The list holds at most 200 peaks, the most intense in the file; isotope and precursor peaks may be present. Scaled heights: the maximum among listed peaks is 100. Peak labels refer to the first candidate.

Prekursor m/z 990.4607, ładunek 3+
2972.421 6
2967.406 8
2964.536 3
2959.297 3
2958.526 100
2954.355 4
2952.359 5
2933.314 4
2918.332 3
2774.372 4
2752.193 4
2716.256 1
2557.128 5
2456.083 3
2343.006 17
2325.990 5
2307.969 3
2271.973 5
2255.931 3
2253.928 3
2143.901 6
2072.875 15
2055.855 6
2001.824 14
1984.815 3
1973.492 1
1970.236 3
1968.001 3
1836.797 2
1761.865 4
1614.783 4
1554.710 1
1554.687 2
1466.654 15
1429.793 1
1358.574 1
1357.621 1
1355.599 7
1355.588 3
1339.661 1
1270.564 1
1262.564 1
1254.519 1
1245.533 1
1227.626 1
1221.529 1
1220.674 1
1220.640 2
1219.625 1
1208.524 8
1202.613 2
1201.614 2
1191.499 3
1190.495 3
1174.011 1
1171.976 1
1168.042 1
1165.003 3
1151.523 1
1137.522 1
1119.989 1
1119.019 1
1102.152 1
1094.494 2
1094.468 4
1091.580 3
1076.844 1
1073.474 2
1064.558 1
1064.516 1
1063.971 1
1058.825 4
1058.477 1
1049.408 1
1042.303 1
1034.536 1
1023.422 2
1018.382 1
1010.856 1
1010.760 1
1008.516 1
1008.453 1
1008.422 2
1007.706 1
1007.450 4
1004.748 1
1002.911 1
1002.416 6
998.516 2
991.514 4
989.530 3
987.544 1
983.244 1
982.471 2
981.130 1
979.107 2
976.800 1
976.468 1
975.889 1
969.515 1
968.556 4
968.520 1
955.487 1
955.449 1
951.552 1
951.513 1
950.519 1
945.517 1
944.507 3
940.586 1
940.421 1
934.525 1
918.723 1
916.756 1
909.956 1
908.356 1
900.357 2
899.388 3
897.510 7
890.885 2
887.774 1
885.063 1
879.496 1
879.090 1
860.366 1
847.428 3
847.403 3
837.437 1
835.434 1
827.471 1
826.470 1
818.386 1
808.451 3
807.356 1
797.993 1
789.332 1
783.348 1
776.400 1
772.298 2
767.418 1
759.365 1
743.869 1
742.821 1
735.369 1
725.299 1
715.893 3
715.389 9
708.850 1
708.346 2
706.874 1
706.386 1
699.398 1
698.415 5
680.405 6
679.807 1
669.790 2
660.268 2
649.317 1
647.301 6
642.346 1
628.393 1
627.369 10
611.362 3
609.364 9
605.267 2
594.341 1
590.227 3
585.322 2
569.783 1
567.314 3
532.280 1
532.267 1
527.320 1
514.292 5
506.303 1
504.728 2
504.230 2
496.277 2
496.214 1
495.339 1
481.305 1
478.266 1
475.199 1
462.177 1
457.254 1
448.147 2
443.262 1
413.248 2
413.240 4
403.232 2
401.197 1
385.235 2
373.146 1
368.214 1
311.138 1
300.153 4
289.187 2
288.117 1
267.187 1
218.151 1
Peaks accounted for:
218.151: y2
289.187: y3
300.153: b3
403.232: y4
413.240: b4
475.199: internal NSC(+57.02)L
496.277: b5-H2O
504.230: y9++
504.728: y9++ iso1
514.292: b5
532.280: y5
609.364: b6-H2O
627.369: b6
647.301: y6
669.790: y12-NH3++
680.405: b7-H2O
698.415: b7
808.451: b8-H2O
826.470: b8
827.471: b8 iso1
847.428: y8
879.496: b9-H2O
890.885: y16-NH3++
897.510: b9
899.388: y16++
950.519: b10-H2O
968.556: b10
1007.450: y9
1008.453: y9 iso1
1094.468: y10
1190.495: y11-H2O
1191.499: y11-NH3
1208.524: y11
1270.564: y24-NH3++
1355.588: y12
1554.687: y14
1614.783: b16
1761.865: b17
1984.815: y18-NH3
2001.824: y18
2055.855: y19-NH3
2072.875: y19
2143.901: y20
2253.928: y21-H2O
2271.973: y21
2325.990: y22-NH3
2343.006: y22
2456.083: y23
2557.128: y24
2752.193: b26
Likeliest peptide: GELLTIAQAAGM(+15.99)NEAQFNSC(+57.02)LSDENAAK, near certain, 99%
Mods: oxidation on M12 and carbamidomethylation on C20
Molecular formula: C122H197N35O47S2
Mass error: +2.0 ppm
Backbone bonds with an ion: 20 of 27
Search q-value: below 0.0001
Protein's organism: Caulobacter vibrioides
Neutral mass: 2968.360 Da
Order taken from the database: G1-L3, G11-M12, N13-E14, A15-Q16, L21-S22, A27-K28

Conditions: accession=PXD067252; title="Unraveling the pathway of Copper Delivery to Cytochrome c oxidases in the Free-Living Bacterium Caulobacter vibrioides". The sample was sourced from Caulobacter vibrioides NA1000. Washed cell pellets lysed by pressure disruption with 0.01% SDS; FASP with DTT/iodoacetamide and overnight trypsin digestion; nanoElute C18 25 cm nano-LC coupled to timsTOF Pro, DDA-PASEF, Mascot search. Sample conditions: strain: NA1000; material: whole cells. Digested with trypsin. Note that the instrument was timsTOF Pro.